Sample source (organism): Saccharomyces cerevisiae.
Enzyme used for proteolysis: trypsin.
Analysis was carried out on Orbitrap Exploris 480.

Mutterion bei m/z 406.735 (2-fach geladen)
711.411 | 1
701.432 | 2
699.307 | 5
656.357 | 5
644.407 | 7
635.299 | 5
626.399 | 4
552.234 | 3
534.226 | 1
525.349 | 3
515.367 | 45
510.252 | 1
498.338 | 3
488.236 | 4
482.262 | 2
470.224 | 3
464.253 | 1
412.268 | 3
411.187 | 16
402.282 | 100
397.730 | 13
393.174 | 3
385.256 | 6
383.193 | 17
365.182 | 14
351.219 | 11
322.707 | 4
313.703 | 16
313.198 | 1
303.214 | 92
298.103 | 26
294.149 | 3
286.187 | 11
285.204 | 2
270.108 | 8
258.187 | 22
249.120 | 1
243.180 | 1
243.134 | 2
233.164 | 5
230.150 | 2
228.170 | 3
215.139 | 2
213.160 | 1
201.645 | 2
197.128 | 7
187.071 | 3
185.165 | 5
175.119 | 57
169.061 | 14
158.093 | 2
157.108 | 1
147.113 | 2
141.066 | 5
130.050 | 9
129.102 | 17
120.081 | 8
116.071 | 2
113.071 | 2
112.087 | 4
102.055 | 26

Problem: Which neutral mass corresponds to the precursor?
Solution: The m/z less the proton mass (1.00728), all multiplied by 2, is 811.455 Da.

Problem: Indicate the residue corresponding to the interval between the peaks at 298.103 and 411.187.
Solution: The residue matching the gap of 113.084 is leucine or isoleucine (L/I), residue mass 113.084.

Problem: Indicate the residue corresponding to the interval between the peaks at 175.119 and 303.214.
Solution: Subtraction gives 128.095, which matches the residue mass of lysine (K) (128.095).

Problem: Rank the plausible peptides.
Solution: [-18.0106]-EGELVKR (confidence 0.90)

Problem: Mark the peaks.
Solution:
  102.06 immonium E
  112.09 immonium R-NH3
  141.07 a2
  157.11 y1-H2O
  158.09 y1-NH3
  169.06 b2
  175.12 y1
  185.17 internal LV-CO
  187.07 internal GE
  213.16 internal LV
  215.14 internal EL-CO
  228.17 internal VK
  243.13 internal EL
  258.19 y4++
  270.11 a3
  285.20 y2-H2O
  286.19 y2-NH3
  298.10 b3
  303.21 y2
  313.70 y5-H2O++
  322.71 y5++
  351.22 y6++
  383.19 a4
  385.26 y3-NH3
  393.17 b4-H2O
  397.73 prec-H2O++
  402.28 y3
  411.19 b4
  482.26 a5
  498.34 y4-NH3
  510.25 b5
  515.37 y4
  626.40 y5-H2O
  644.41 y5
  701.43 y6

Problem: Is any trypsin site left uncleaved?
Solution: Yes; the enzyme missed 1, after K6.

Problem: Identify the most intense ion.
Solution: m/z 402.282 is y3: the last 3 residues (VKR), charge 1+.

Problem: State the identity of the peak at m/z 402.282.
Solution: The peak at m/z 402.282 comes from y3, that is, the last 3 residues (VKR), charge 1+.